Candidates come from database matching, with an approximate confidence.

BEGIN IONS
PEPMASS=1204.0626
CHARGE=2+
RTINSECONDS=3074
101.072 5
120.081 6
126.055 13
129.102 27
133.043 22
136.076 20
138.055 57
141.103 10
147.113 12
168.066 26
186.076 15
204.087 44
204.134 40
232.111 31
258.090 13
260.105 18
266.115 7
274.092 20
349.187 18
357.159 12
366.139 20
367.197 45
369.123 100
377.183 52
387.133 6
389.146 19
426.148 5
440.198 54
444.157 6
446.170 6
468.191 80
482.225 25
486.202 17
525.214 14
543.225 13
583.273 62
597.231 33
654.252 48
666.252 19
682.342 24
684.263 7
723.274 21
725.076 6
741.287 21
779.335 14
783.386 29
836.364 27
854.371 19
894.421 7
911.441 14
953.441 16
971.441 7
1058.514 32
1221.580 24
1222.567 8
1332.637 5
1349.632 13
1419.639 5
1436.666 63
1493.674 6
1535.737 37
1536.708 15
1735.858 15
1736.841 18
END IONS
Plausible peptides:
#1 EPC[Carbamidomethyl]VE[Carbamidomethyl]SLVSQYFQTVTDYGK [55%]
#2 E[Carbamidomethyl]PC[Carbamidomethyl]VESLVSQYFQTVTDYGK [10%]
Positional isomers that this scan does not fully resolve.
Explained peaks (top candidate): y1 (147.113); y2 (204.134); y3 (367.197); y4 (482.225); y5 (583.273); y6 (682.342); y7 (783.386); y8 (911.441); y9 (1058.514); y10 (1221.580); y11 (1349.632); y12 (1436.666); y13 (1535.737); y15 (1735.858); b3 (387.133); b4 (486.202); b8 (971.441); y1-H2O (129.102); y3-H2O (349.187); y8-NH3 (894.421); y12-NH3 (1419.639); b3-H2O (369.123); b4-H2O (468.191); b5-H2O (654.252); b6-H2O (741.287); b7-H2O (854.371); b8-H2O (953.441); internal C[Carbamidomethyl]V-CO (232.111); internal PC[Carbamidomethyl] (258.090); internal C[Carbamidomethyl]V (260.105); internal PC[Carbamidomethyl]V (357.159); internal FQT (377.183); internal C[Carbamidomethyl]VE[Carbamidomethyl] (446.170); internal PC[Carbamidomethyl]VE[Carbamidomethyl] (543.225); immonium Q (101.072); immonium F (120.081); immonium C(cam) (133.043); immonium Y (136.076)

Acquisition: The sample under study is from Homo sapiens. Conditions of this sample: material: HDL from plasma; clinical group: hemodialysis, non-diabetic. The enzyme used for digestion was trypsin. MS used: Q Exactive.